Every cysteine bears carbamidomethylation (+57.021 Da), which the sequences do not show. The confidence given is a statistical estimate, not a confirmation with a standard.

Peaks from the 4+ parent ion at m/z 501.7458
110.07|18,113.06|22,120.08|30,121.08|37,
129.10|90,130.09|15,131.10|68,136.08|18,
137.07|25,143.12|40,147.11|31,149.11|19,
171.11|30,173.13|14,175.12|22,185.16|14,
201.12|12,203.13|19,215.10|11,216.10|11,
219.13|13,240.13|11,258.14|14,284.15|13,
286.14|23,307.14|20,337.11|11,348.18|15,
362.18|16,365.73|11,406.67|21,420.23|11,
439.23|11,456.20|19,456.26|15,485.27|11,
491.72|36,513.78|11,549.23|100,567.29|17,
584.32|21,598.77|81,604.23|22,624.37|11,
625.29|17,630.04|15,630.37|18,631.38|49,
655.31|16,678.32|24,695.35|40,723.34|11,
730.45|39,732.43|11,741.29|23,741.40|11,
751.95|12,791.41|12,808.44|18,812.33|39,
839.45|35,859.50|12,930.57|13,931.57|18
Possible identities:
1) KYFQQLVDAVAHCHCK: 99%
Modifications: only the fixed ones; Mass error: +1.8 ppm; Intensity explained: 55%; Cleavages seen: 12 of 15; From protein: CBL-interacting serine/threonine-protein kinase 24 (CIPK24, Q9LDI3); Protein's organism: Arabidopsis thaliana; Neutral mass: 2002.954 Da
Fragment annotation:
110.07: imm H
120.08: imm F
129.10: y1-H2O+
130.09: y1-NH3+
136.08: imm Y
143.12: int AV-CO
147.11: y1+
171.11: int AV
215.10: int VD
284.15: b4++
286.14: int VDA
307.14: y2+
348.18: b5++
406.67: y6++
439.23: b3+
456.20: y7++
491.72: y8++
549.23: y9++
567.29: b4+
598.77: y10++
604.23: y4+
655.31: y11++
678.32: b5-NH3+
695.35: b5+
741.29: y5+
791.41: b6-NH3+
808.44: b6+
812.33: y6+

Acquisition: Organism: Arabidopsis thaliana. Sample conditions: material: aerial parts; treatment: wind 4 m/s for 5 min; genotype: MKK1-TurboID transgenic. What were the spectra measured on? Orbitrap Fusion Lumos.